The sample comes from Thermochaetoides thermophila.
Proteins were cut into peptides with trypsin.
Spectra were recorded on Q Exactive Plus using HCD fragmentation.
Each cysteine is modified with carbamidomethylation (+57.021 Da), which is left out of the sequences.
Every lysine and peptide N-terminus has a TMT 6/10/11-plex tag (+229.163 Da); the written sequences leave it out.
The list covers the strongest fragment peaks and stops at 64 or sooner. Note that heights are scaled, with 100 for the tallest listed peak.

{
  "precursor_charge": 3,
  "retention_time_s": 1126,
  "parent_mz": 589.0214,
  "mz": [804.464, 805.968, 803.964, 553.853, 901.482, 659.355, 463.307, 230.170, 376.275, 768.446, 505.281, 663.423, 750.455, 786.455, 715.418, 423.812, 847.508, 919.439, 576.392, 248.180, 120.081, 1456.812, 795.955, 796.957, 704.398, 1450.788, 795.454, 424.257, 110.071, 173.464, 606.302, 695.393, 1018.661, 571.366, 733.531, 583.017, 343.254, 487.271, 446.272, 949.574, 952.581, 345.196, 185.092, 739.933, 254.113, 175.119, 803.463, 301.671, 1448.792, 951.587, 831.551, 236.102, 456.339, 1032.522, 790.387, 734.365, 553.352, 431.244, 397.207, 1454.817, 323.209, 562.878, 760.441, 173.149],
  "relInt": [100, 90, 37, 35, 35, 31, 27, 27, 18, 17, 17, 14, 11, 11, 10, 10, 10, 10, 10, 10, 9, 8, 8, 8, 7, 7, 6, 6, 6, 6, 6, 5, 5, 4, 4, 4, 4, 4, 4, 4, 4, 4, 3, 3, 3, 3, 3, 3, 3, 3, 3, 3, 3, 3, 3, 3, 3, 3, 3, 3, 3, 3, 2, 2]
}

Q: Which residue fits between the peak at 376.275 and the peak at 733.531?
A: The interval measures 357.256 and matches lysine (K) with a TMT 6/10/11-plex tag, residue mass 357.258.

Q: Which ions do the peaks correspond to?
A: 376.28 [y1]; 733.53 [y2]; 423.81 [y3²⁺]; 553.85 [y5²⁺]; 739.93 [y9²⁺]; 431.24 [b3]; 659.36 [b5]; 919.44 [b7]; 1032.52 [b8]; 695.39 [b9²⁺]; 583.02 [p-H2O³⁺]; 230.17 [intact tag]

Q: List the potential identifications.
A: GGSLDMEIKK
Estimated probability: 99%

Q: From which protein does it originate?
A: Carbon-sulfur lyase-like protein (CTHT_0051380, G0SDD3, Chaetomium thermophilum), residues 97 to 106.

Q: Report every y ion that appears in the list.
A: y1, y2, y3, y5 and y9.

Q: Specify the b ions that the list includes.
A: b3, b5, b7, b8 and b9.

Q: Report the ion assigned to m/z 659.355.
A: Peak at m/z 659.355, assigned b5: the first 5 residues (GGSLD), charge 1+.